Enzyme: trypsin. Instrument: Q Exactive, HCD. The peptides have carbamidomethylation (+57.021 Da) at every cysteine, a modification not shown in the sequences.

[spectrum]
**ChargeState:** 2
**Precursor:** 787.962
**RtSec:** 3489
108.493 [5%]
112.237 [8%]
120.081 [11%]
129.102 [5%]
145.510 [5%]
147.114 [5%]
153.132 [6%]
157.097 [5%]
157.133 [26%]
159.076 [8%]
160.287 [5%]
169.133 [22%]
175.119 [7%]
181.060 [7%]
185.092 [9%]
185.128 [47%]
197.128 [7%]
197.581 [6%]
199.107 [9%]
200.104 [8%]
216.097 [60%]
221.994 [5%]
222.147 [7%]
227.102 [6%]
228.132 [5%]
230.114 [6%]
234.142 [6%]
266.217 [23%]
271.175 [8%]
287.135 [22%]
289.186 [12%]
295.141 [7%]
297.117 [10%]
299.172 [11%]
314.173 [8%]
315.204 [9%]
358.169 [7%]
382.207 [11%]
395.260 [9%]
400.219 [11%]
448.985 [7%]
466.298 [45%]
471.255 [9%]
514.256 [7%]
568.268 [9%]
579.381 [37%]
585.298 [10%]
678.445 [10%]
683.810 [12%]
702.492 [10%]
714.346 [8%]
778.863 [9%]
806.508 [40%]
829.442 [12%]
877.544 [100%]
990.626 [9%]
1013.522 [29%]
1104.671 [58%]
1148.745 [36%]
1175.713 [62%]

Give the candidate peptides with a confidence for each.
LASQANIAQVLAELK[Label:13C(6)], near certain, 99%

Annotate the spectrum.
153.132 y1; 157.133 a2; 159.076 internal AS; 185.128 b2; 200.104 internal QA; 216.097 internal SQ; 228.132 internal NI; 266.217 y2; 287.135 internal ASQ; 299.172 internal ANI; 314.173 internal LAE; 382.207 b4-18; 395.260 y3; 400.219 b4; 466.298 y4; 471.255 b5; 568.268 b6-17; 579.381 y5; 585.298 b6; 678.445 y6; 806.508 y7; 877.544 y8; 990.626 y9; 1104.671 y10; 1175.713 y11

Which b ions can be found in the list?
b2, b4, b5 and b6.

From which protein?
AP-1 complex subunit beta-1 (Ap1b1, O35643), residues 345 to 359; number of other genes with the same peptide: 1.